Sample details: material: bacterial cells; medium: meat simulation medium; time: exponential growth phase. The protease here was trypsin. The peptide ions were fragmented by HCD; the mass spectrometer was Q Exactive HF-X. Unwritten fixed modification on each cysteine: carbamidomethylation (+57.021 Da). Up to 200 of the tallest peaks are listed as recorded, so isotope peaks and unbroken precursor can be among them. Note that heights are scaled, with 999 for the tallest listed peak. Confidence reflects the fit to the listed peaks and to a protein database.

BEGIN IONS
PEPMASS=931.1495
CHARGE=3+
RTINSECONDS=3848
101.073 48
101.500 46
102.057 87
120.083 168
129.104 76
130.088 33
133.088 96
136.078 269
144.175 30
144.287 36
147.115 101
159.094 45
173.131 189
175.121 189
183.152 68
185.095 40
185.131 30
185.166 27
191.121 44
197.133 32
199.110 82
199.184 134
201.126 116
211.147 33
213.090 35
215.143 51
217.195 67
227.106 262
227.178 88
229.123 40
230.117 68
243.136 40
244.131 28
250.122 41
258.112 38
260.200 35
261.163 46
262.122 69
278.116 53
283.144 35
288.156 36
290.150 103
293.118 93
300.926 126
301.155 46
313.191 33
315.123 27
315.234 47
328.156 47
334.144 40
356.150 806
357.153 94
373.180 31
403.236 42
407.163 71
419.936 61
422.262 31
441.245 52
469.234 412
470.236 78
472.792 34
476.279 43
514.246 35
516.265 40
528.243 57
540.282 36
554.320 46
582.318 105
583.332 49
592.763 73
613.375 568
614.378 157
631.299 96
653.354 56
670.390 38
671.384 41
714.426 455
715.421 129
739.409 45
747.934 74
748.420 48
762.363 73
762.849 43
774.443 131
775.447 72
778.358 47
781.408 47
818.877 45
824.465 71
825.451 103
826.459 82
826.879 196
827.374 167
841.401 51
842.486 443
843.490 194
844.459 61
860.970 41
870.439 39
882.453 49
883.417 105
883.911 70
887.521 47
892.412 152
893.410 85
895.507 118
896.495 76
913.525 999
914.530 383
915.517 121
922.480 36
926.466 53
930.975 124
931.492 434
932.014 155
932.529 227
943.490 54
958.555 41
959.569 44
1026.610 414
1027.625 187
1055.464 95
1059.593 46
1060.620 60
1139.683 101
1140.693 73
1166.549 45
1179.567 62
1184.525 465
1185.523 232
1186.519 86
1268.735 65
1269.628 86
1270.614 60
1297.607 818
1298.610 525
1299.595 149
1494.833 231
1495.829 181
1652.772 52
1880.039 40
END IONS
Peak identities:
* 175.121 = y(1)
* 290.150 = y(2)
* 403.236 = y(3)
* 613.375 = y(5)
* 714.426 = y(6)
* 842.486 = y(7)
* 913.525 = y(8)
* 1026.610 = y(9)
* 1139.683 = y(10)
* 1268.735 = y(11)
* 1494.833 = y(13)
* 288.156 = b(2)
* 516.265 = b(4)
* 631.299 = b(5)
* 778.358 = b(6)
* 892.412 = b(7)
* 528.243 = b(8)++
* 1184.525 = b(9)
* 592.763 = b(9)++
* 1297.607 = b(10)
* 762.363 = b(12)++
* 826.879 = b(13)++
* 883.417 = b(14)++
* 825.451 = y(7)-NH3
* 895.507 = y(8)-H2O
* 896.495 = y(8)-NH3
* 739.409 = y(13)-NH3++
* 250.122 = b(4)-NH3++
* 183.152 = LP-CO internal
* 185.131 = IA internal
* 199.110 = TP internal
* 199.184 = LI-CO internal
* 201.126 = VE-CO internal
* 211.147 = LP internal
* 215.143 = EL-CO internal
* 227.106 = PE internal
* 227.178 = LI internal
* 229.123 = VE internal
* 230.117 = QT internal
* 243.136 = EL internal
* 262.122 = FN internal
* 278.116 = NY internal
* 283.144 = AQT-H2O internal
* 293.118 = YE internal
* 301.155 = AQT internal
* 313.191 = IAQ internal
* 356.150 = PEE internal
* 407.163 = NYE internal
* 469.234 = ELPE internal
* 582.318 = PEELI internal
* 101.073 = immonium Q
* 102.057 = immonium E
* 120.083 = immonium F
* 136.078 = immonium Y
* 357.153 = PEE internal iso1
* 470.236 = ELPE internal iso1
* 614.378 = y(5) iso1
* 826.459 = y(7)-NH3 iso1
* 827.374 = b(13)++ iso1
* 843.490 = y(7) iso1
* 893.410 = b(7) iso1
* 914.530 = y(8) iso1
* 1140.693 = y(10) iso1
* 1185.523 = b(9) iso1
* 1186.519 = b(9) iso2
* 1298.610 = b(10) iso1
* 1495.829 = y(13) iso1
ID: MRVEDFNYELPEELIAQTPLLDR
Match probability: 0.99
Modified residues: none
Theoretical neutral mass: 2790.3898 Da
Source protein: S-adenosylmethionine:tRNA ribosyltransferase-isomerase (queA, A0A1D2KIQ1)
Location: 1-23
Species: Brochothrix thermosphacta
Precursor neutral mass: 2790.427 Da
Order not shown by the fragments: M1-R2, V3-E4, P11-E12, P19-L20